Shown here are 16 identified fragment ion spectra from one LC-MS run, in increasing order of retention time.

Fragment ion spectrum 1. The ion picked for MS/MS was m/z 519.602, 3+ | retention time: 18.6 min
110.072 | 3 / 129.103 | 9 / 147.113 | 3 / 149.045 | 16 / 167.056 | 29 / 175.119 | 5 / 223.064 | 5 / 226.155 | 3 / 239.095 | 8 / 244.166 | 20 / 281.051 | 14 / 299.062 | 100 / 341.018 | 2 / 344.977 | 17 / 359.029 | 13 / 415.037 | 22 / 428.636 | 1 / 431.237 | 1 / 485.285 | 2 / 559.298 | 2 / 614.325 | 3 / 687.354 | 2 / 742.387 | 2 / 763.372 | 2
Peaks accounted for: y1 = 175.12; y3 = 431.24; b4 = 485.29; y4 = 559.30; b5 = 614.33; y5 = 687.35; b6 = 742.39
Possible sequences:
#1 RQSLEQQQQQQR [probable]
Monoisotopic mass: 1555.7815 Da
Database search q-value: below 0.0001

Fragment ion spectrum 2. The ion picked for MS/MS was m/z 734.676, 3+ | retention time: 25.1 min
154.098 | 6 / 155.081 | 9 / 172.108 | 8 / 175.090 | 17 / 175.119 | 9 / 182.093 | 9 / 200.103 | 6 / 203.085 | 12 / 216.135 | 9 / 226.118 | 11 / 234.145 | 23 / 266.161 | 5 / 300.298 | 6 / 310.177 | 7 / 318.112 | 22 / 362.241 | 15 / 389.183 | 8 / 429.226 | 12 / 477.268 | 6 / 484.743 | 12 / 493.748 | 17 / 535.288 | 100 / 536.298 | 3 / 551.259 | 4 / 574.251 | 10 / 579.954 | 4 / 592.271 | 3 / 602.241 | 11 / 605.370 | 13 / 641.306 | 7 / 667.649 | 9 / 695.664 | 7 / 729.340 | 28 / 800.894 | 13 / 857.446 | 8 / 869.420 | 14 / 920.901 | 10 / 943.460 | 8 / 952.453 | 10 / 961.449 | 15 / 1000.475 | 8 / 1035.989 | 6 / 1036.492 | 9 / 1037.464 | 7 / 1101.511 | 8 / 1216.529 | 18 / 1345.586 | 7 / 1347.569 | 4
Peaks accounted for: a2 = 175.09; b2 = 203.09; y2-H2O = 216.14; y2 = 234.15; int HK = 266.16; b3 = 318.11; y3 = 362.24; y7 2+ = 429.23; y4 = 477.27; y8-H2O 2+ = 484.74; y8 2+ = 493.75; b9 2+ = 551.26; b5 = 602.24; y5 = 605.37; y13 2+ = 800.89; y7 = 857.45; y14 2+ = 869.42; b15 2+ = 920.90; y16 2+ = 1000.48; y17 2+ = 1035.99; y17 2+ M+1 = 1036.49; b9 = 1101.51; b10 = 1216.53; b11 = 1345.59
Possible sequences:
#1 MADFHKEELDEHDKDKSK [confident]
Monoisotopic mass: 2201.0059 Da
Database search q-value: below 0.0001

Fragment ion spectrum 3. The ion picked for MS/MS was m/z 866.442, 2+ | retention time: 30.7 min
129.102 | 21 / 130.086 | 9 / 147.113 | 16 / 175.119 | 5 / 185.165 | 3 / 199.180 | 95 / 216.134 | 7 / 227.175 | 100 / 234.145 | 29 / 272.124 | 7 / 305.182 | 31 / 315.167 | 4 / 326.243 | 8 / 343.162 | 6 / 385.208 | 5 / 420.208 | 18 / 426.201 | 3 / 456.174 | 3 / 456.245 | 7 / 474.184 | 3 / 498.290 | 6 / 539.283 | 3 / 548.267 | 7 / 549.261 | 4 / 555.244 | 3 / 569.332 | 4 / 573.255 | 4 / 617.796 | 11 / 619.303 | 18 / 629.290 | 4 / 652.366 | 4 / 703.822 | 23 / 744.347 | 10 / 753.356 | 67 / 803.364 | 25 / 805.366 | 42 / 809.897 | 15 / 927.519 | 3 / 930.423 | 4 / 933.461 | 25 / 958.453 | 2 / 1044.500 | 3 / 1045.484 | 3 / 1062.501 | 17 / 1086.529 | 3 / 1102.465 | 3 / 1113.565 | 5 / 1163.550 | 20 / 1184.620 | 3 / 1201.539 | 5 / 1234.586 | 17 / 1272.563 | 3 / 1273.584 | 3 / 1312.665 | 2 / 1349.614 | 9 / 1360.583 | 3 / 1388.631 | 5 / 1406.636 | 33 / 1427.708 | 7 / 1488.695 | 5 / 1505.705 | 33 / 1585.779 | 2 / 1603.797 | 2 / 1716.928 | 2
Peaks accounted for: y1-H2O = 129.10; y1-NH3 = 130.09; y1 = 147.11; a2 = 199.18; y2-H2O = 216.13; b2 = 227.18; y2 = 234.15; int VGD = 272.12; y3 = 305.18; int EKG = 315.17; b3 = 326.24; int VGDA = 343.16; int IVGD = 385.21; y4 = 420.21; b5 = 498.29; y5 = 548.27; b6 = 569.33; y12 2+ = 617.80; y6 = 619.30; b7-H2O = 652.37; y14 2+ = 703.82; y15-H2O 2+ = 744.35; y15 2+ = 753.36; y8 = 805.37; y16 2+ = 809.90; b9 = 927.52; y9 = 933.46; y10-H2O = 1044.50; y10-NH3 = 1045.48; y10 = 1062.50; y11 = 1163.55; b12 = 1184.62; y12 = 1234.59; b13 = 1312.67; y13 = 1349.61; y14-H2O = 1388.63; y14 = 1406.64; b14 = 1427.71; y15 = 1505.71; b16 = 1585.78
Possible sequences:
#1 IIVGDATEKGEAQDASK [confident]
Monoisotopic mass: 1730.8687 Da
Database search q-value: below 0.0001

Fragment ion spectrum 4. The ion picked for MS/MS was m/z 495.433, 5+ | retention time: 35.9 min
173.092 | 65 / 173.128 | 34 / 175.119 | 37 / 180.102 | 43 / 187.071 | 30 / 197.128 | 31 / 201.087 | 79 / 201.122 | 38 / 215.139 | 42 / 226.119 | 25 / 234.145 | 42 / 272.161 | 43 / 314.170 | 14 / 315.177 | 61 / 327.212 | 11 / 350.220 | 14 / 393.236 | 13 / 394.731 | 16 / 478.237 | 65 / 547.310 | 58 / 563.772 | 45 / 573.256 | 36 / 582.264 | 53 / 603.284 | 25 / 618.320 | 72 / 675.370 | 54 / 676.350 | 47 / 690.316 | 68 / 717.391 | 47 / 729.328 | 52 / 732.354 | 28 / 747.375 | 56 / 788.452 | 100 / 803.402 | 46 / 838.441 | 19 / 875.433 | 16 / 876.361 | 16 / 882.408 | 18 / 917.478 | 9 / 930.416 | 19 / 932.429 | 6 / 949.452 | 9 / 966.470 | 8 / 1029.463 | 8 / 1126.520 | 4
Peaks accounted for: y3-H2O 2+ = 173.09; y2 = 234.15; b3 = 315.18; b4 = 478.24; y10 2+ = 563.77; b10-H2O 2+ = 573.26; b10 2+ = 582.26; b7 = 882.41; y8 = 930.42
Possible sequences:
#1 RTGYEQFHSGPSPVDHDSLESK [probable]
Monoisotopic mass: 2472.1306 Da
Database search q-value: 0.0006

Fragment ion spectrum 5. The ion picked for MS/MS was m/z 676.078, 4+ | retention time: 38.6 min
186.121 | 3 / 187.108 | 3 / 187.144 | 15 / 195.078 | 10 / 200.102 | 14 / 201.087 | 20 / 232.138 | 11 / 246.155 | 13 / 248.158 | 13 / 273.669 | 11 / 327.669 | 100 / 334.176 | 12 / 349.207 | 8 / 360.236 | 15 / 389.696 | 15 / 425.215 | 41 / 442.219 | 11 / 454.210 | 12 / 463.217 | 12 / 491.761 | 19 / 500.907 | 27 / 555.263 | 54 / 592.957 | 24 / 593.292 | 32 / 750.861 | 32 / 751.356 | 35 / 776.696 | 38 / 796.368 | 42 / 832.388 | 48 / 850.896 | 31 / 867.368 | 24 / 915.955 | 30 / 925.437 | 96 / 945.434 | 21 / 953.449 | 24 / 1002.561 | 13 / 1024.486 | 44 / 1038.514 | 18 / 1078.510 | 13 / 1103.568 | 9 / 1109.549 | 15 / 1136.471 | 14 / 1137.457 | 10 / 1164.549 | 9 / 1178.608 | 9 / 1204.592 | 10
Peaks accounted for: b5 2+ = 327.67; y5 2+ = 334.18; y6-H2O 2+ = 389.70; y3 = 425.22; y7-H2O 2+ = 454.21; y7 2+ = 463.22; b12 3+ = 500.91; b13 3+ = 555.26; b14 3+ = 592.96; b14 3+ M+1 = 593.29; b12 2+ = 750.86; b12 2+ M+1 = 751.36; b13 2+ = 832.39; y7 = 925.44; b15 2+ = 953.45; y16 2+ = 1024.49; y8 = 1038.51
Possible sequences:
#1 RPREDHGRGYFEYIEENKYSR [probable]
Monoisotopic mass: 2700.2793 Da
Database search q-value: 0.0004

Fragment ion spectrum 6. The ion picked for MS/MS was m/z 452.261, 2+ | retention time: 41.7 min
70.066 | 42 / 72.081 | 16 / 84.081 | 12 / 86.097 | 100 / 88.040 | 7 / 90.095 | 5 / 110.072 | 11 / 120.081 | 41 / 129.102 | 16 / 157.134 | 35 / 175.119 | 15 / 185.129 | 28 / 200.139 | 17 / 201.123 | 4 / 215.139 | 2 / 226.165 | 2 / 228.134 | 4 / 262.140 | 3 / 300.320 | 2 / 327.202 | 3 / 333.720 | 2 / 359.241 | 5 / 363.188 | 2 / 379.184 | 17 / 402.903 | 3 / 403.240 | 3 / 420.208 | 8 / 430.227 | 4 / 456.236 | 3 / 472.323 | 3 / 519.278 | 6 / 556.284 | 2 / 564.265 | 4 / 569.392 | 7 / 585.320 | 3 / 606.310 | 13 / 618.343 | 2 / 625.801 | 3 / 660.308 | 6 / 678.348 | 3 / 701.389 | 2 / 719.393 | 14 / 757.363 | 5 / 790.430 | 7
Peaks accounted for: Imm-V = 72.08; Imm-K-NH3 = 84.08; Imm-L/I = 86.10; Imm-D = 88.04; y1-H2O = 129.10; a2 = 157.13; b2 = 185.13; int LS = 201.12; y2 = 262.14; y3 = 363.19; y4 = 420.21; y5 = 519.28; y6 = 606.31; y7-H2O = 701.39; y7 = 719.39; y8 = 790.43
Possible sequences:
#1 LALSVGTDK [confident]
Monoisotopic mass: 902.5073 Da
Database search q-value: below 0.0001

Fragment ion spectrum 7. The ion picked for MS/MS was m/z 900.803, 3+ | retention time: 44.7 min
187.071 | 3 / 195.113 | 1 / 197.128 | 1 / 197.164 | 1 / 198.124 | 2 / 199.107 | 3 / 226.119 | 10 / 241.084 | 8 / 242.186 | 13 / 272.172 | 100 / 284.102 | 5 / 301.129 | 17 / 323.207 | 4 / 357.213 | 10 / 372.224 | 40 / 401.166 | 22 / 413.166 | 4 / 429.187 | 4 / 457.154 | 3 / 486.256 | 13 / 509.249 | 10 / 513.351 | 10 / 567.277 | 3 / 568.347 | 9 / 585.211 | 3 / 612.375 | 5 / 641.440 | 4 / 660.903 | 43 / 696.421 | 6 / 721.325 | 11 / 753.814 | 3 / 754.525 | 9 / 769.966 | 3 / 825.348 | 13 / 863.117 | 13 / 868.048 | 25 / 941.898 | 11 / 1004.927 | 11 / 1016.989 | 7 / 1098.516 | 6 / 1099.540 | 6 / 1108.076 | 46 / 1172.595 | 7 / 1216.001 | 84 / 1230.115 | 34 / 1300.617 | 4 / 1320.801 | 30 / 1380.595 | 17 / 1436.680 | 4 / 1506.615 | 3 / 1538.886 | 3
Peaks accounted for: b2 = 242.19; int PPK = 323.21; b3 = 357.21; int PEDD = 457.15; b4 = 486.26; y4 = 513.35; int PPKED = 567.28; y10 2+ = 612.38; y5 = 641.44; y11 2+ = 660.90; y12 2+ = 696.42; y6 = 754.53; y19 2+ = 1108.08; y20 2+ = 1172.60; y21 2+ = 1230.12; y11 = 1320.80; b12 = 1380.60
Possible sequences:
#1 IKDEPEDDGYFAPPKEDIKPLKR [probable]
Monoisotopic mass: 2699.3806 Da
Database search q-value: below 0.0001

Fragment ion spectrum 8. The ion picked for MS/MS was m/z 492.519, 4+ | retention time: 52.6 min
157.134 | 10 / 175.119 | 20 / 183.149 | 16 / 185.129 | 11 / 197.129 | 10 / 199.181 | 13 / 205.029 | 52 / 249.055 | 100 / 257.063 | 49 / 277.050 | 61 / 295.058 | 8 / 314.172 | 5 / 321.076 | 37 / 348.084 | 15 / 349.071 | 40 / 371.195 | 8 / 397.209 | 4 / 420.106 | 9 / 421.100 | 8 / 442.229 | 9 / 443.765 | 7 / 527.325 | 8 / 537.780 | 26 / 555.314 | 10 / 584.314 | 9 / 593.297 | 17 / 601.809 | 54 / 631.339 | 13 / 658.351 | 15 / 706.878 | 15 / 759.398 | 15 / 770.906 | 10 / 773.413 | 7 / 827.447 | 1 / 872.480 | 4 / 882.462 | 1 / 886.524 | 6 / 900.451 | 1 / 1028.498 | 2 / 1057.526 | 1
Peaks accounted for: a2 = 157.13; y1 = 175.12; b2 = 185.13; b3 = 314.17; int AEIG = 371.20; y9 2+ = 537.78; b6 = 555.31; y10-NH3 2+ = 593.30; y10 2+ = 601.81; y11 2+ = 658.35; y12 2+ = 706.88; y14 2+ = 770.91; y15 2+ = 827.45; y9-NH3 = 1057.53
Possible sequences:
#1 LAEIGAPIQGSREELVER [probable]
Monoisotopic mass: 1966.0484 Da
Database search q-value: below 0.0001

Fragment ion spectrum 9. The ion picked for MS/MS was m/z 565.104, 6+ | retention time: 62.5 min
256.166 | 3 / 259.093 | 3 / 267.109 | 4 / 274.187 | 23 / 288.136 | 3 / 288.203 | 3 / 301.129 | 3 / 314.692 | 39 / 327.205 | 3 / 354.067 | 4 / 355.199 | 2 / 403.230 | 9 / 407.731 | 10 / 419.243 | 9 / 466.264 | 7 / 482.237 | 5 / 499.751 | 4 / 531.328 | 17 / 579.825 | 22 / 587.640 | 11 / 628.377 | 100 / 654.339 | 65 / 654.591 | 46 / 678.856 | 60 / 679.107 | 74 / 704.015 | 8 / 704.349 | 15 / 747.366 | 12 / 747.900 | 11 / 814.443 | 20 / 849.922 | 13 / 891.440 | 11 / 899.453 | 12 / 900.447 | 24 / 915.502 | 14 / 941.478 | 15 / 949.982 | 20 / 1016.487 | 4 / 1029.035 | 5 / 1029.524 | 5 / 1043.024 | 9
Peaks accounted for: y3 = 419.24; y7 2+ = 466.26; b9-H2O 2+ = 499.75; y9 2+ = 579.83; y14 3+ = 587.64; b6-NH3 = 654.34; y17 3+ = 704.02; y17 3+ M+1 = 704.35; y12 2+ = 747.90; b9 = 1016.49
Possible sequences:
#1 DAKDKLESEMEDAYHEHQANLLRQDLMR [probable]
Monoisotopic mass: 3384.5827 Da
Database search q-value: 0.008
Likely co-fragmented peptide: IVDQIRPDRQTLMWSATWPKEVR, charge 5, m/z 565.90; its peaks: y2 = 274.19; y3 = 403.23; y4 = 531.33; y5 = 628.38; y7 = 915.50

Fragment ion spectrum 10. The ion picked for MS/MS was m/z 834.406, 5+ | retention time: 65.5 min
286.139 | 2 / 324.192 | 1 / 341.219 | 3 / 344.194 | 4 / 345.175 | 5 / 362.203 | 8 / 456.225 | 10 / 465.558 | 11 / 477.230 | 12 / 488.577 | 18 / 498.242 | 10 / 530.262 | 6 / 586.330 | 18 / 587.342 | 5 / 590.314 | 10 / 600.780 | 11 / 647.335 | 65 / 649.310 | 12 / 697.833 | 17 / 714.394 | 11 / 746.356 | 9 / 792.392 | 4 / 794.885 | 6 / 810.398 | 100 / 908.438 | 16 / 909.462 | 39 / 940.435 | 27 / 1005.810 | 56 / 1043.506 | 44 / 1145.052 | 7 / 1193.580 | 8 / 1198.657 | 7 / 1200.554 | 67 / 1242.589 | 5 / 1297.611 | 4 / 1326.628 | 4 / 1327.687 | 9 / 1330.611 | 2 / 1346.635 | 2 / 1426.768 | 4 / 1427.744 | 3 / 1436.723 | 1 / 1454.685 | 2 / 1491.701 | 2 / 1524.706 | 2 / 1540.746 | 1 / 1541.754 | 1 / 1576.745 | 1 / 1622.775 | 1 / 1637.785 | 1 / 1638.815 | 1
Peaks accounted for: int GLD = 286.14; y3-H2O = 344.19; y3-NH3 = 345.18; y3 = 362.20; b13 3+ = 465.56; y4 = 477.23; b15 3+ = 530.26; y5 = 590.31; b11 2+ = 600.78; y6 = 647.34; b12 2+ = 649.31; b13 2+ = 697.83; b14 2+ = 746.36; y7-H2O = 792.39; b15 2+ = 794.89; y7 = 810.40; y8 = 909.46; b27 3+ = 940.44; b29 3+ = 1005.81; b30 3+ = 1043.51; y21 2+ = 1145.05; y22 2+ = 1193.58; b11 = 1200.55; b12 = 1297.61; b14 = 1491.70
Possible sequences:
#1 GPSRYGPQYGHPPPPPPPPDYGPHADSPVLMVYGLDQSK [probable]
Monoisotopic mass: 4166.9949 Da
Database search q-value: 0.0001

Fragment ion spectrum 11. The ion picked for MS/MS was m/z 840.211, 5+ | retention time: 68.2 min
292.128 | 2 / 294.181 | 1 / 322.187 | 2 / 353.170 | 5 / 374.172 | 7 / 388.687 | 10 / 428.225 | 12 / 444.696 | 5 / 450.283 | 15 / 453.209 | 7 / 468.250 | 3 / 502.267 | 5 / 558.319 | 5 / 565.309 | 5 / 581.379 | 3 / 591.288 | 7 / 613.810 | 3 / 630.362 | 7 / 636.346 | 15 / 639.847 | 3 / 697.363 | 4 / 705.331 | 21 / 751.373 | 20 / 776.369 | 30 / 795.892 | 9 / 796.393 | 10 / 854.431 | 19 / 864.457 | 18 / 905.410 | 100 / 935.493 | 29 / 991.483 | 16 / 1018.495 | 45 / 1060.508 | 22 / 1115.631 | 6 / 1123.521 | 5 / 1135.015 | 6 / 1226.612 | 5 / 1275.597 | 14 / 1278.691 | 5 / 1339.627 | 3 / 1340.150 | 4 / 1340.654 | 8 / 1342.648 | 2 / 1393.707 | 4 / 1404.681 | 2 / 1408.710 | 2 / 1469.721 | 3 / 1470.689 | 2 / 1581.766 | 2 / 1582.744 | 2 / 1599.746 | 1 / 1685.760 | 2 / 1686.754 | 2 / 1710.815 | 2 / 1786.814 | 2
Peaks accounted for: int YQ = 292.13; b6 2+ = 353.17; int PFE = 374.17; b7 2+ = 388.69; b4 = 428.23; b8-NH3 2+ = 444.70; y3 = 450.28; b8 2+ = 453.21; y8 2+ = 468.25; int PFEK = 502.27; y4 = 565.31; b5 = 591.29; y10 2+ = 613.81; int PFEKK = 630.36; y5 = 636.35; b6 = 705.33; y6 = 751.37; b7 = 776.37; y7 = 864.46; b8 = 905.41; y8 = 935.49; b9 = 1018.50; y27 3+ = 1060.51; y19 2+ = 1135.02; y10 = 1226.61; y22 2+ = 1275.60; y11 = 1340.65; y27-NH3 2+ = 1581.77; y14 = 1685.76; y14 M+1 = 1686.75; y15 = 1786.81
Possible sequences:
#1 RGVDYNAEIPFEKKPALGFYDTSEENYQALDADFRK [confident]
Monoisotopic mass: 4196.0127 Da
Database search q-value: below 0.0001

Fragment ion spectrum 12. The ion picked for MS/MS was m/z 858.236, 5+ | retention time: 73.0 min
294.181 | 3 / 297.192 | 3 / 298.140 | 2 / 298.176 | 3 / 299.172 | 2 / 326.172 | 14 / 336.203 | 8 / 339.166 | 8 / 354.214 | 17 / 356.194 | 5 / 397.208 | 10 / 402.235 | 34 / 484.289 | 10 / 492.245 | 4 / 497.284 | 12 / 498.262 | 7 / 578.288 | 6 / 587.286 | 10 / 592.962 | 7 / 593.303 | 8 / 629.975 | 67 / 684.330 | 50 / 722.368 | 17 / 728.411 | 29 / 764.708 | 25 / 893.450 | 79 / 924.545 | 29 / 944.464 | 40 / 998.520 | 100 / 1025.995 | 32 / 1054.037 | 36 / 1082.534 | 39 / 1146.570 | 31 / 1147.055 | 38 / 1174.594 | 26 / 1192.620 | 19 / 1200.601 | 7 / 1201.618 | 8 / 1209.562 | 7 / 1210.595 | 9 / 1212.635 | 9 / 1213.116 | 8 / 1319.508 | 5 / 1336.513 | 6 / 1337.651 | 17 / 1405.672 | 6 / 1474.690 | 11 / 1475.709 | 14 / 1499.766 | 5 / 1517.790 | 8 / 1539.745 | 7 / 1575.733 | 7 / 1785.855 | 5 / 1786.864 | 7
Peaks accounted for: b4 = 484.29; y12 3+ = 492.25; b14 3+ = 587.29; b15 3+ = 629.98; b16 3+ = 684.33; b18 3+ = 764.71; y15 2+ = 893.45; b15 2+ = 944.46; y17 2+ = 998.52; b16 2+ = 1026.00; y18-NH3 2+ = 1054.04; b17 2+ = 1082.53; b18 2+ = 1146.57; y10 = 1174.59; y20 2+ = 1200.60; y11 = 1337.65; y12 = 1474.69; y13 = 1575.73
Possible sequences:
#1 LRVDFADTEHRYQQQYLQPLPLTHYELVTDTFGHR [probable]
Monoisotopic mass: 4286.1297 Da
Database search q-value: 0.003

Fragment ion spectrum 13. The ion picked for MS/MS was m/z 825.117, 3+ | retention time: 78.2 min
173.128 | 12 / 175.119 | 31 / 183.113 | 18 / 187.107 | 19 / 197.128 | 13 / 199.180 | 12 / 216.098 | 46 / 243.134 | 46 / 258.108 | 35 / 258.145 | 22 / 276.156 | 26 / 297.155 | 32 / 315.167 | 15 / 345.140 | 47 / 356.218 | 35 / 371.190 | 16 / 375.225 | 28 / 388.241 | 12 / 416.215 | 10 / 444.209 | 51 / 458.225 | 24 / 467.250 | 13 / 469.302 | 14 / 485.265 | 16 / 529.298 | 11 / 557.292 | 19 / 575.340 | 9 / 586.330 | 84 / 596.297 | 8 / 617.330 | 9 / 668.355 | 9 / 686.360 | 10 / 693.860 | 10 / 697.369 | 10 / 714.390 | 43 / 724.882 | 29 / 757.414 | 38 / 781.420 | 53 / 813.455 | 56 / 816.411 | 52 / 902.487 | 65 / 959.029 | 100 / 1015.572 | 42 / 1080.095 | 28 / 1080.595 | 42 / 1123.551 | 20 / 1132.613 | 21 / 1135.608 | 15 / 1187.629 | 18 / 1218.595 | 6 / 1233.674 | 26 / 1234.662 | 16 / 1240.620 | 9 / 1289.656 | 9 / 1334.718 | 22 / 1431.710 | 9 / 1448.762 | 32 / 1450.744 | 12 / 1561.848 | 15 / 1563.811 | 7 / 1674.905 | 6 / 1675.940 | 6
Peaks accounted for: b2 = 187.11; int SQ = 216.10; int EI = 243.13; int QE = 258.11; y2-H2O = 258.15; y2 = 276.16; b3-H2O = 297.16; b3 = 315.17; int SQE = 345.14; int EIL = 356.22; int QEI = 371.19; y3 = 375.23; a4 = 416.22; b4 = 444.21; int SQEI = 458.23; int ILEL = 469.30; a5 = 529.30; b5 = 557.29; y5 = 575.34; y11 2+ = 617.33; y13 2+ = 724.88; y14 2+ = 781.42; y16 2+ = 902.49; y17 2+ = 959.03; y18 2+ = 1015.57; y19 2+ = 1080.10; y19 2+ M+1 = 1080.60; y10 = 1132.61; y20-NH3 2+ = 1135.61; y21 2+ = 1187.63; y11 = 1233.67; y12 = 1334.72; y13 = 1448.76; y14 = 1561.85
Possible sequences:
#1 VSQEILELLNTTTAKEQSIVEK [confident]
Monoisotopic mass: 2472.3323 Da
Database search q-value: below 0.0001

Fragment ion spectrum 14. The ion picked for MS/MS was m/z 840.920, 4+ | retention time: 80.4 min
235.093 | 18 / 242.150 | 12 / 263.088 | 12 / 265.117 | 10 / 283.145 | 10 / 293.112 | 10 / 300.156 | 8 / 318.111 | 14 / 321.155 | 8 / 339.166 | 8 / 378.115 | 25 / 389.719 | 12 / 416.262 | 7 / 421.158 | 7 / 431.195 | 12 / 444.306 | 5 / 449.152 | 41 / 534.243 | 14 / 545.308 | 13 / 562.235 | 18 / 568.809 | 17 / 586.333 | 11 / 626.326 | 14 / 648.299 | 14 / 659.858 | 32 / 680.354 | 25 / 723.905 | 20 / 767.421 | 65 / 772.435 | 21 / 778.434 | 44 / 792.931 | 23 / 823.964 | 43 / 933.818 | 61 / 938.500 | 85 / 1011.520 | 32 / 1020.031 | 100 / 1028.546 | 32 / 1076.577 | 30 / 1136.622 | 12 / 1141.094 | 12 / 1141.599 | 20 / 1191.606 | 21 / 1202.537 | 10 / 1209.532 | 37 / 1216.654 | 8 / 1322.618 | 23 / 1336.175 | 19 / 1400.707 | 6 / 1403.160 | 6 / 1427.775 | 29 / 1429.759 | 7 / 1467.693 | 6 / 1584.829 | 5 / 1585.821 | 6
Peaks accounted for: a2 = 235.09; b2 = 263.09; int DAI = 300.16; int MDA = 318.11; b3 = 378.12; a4 = 421.16; int MDAI = 431.20; y3 = 444.31; b4 = 449.15; a5 = 534.24; b5 = 562.24; y12 2+ = 659.86; y18 3+ = 680.35; y13 2+ = 723.91; y14 2+ = 767.42; y15 2+ = 823.96; y25 3+ = 933.82; y17 2+ = 938.50; y18-NH3 2+ = 1011.52; y18 2+ = 1020.03; y19 2+ = 1076.58; y20 2+ = 1141.09; y20 2+ M+1 = 1141.60; b11 = 1209.53; b12 = 1322.62; y24 2+ = 1336.18
Possible sequences:
#1 MMDAIKGTMTEIYNDLSKNTTGSTIAEIRR [confident]
Monoisotopic mass: 3359.6523 Da
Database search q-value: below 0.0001

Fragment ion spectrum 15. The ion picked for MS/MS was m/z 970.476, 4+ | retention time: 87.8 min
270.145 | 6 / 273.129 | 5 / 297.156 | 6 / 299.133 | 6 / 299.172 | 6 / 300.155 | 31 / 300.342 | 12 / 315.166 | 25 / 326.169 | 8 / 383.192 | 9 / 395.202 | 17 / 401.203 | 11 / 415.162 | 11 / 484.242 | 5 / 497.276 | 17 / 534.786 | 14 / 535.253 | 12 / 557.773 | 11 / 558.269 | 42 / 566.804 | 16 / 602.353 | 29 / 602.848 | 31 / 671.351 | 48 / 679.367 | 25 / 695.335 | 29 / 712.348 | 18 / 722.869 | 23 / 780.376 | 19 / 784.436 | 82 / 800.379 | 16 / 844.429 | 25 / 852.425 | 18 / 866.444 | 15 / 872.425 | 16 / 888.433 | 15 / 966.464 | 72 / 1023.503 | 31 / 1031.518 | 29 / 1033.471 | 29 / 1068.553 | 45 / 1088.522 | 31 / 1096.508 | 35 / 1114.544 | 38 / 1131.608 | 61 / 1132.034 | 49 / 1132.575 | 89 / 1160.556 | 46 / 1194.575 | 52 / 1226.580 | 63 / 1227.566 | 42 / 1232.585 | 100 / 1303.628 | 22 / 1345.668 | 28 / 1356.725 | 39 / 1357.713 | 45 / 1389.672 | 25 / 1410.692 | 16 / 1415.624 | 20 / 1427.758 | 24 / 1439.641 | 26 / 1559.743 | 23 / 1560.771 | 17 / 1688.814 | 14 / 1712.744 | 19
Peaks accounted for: int VQS-H2O = 297.16; b3 = 300.16; int VQS = 315.17; b4-H2O = 383.19; y3 = 395.20; b4 = 401.20; b5-H2O = 484.24; y8 2+ = 534.79; y4 = 558.27; y5 = 671.35; b12 2+ = 695.34; y11 2+ = 722.87; y12 2+ = 780.38; y6 = 784.44; b14-NH3 2+ = 800.38; y13 2+ = 844.43; b15 2+ = 852.43; b17-H2O 2+ = 966.46; b9 = 1033.47; y8 = 1068.55; y17 2+ = 1088.52; b19 2+ = 1096.51; y18 2+ = 1132.03; b20 2+ = 1160.56; y10 = 1345.67; b12 = 1389.67; y12 = 1559.74
Possible sequences:
#1 ALDTTDMERLKDVQSMDELKDVYNHFLLYYGR [probable]
Monoisotopic mass: 3877.8655 Da
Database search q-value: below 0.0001

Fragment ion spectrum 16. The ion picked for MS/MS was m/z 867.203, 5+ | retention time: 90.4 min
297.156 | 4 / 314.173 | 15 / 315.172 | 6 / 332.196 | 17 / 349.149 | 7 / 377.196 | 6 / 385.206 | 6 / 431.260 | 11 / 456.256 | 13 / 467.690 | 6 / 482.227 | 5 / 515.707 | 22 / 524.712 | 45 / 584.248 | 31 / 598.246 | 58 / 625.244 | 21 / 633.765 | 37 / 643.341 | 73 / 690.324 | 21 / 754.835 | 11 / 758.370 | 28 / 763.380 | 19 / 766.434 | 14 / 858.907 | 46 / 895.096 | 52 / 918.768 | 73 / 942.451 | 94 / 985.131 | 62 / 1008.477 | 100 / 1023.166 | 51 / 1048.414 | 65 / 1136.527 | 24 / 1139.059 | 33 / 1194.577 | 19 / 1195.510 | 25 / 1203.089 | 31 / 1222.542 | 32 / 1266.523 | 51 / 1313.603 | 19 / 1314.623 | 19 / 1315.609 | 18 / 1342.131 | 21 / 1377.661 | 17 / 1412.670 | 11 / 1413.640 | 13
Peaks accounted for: int ALE = 314.17; int FAL = 332.20; int ANY = 349.15; y3 = 377.20; int ALEA = 385.21; b7 2+ = 467.69; b8-H2O 2+ = 515.71; b8 2+ = 524.71; b9 2+ = 598.25; b10-NH3 2+ = 625.24; b10 2+ = 633.77; b12 2+ = 754.84; y6 = 763.38; y14-H2O 2+ = 858.91; y25 3+ = 985.13; y8 = 1008.48; b8 = 1048.41; y9 = 1136.53; y19 2+ = 1139.06; y20-NH3 2+ = 1194.58; y20 2+ = 1203.09; b10 = 1266.52; y24 2+ = 1412.67
Possible sequences:
#1 QMREMEENFALEAANYQDTIGRLQDEIQNMKEEMAR [probable]
Monoisotopic mass: 4330.9715 Da
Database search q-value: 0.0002

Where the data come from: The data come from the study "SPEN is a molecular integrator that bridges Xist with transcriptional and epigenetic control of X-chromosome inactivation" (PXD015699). The sample analysed here came from Mus musculus. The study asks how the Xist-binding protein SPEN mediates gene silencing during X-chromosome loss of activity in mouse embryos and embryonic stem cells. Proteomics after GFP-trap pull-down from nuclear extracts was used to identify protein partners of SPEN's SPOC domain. Recorded for this sample: material: nuclear extract; extract: GFP-trap immunoprecipitate. Digested with trypsin. The measurements used Q Exactive HF-X as the mass spectrometer and HCD for fragmentation.